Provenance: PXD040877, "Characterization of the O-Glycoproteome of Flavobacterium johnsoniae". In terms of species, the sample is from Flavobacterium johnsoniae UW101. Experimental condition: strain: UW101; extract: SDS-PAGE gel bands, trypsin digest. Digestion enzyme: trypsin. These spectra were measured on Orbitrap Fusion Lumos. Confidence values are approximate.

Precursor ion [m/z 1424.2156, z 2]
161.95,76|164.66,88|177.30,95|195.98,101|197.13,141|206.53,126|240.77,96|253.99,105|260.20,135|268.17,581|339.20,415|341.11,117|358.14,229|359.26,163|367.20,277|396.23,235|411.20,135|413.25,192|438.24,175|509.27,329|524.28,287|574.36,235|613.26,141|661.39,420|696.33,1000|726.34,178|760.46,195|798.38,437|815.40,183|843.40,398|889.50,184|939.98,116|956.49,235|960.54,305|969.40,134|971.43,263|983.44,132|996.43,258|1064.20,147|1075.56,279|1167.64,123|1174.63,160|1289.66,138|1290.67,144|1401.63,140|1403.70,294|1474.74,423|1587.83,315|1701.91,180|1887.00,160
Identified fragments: 260.20 is y2 | 359.26 is y3 | 574.36 is y6 | 661.39 is y7 | 760.46 is y8 | 889.50 is y9 | 960.54 is y10 | 1075.56 is y11 | 1174.63 is y12 | 1289.66 is y13 | 1403.70 is y14 | 1474.74 is y15 | 1587.83 is y16 | 1290.67 is y13 13C
Sequence: TSAASGSSIEAGQLLANDVDAEVSSGAVIK
Certainty: 0.90
Other contenders: none
Modified residues: none | Formula: C118H199N33O48 | Precursor mass error: +0.7 ppm | Cleavages seen: 13 of 29 | Source protein: Hypothetical lipoprotein (Fjoh_0197, A5FNI4) | Protein positions: 176-205 | Taxon: Flavobacterium johnsoniae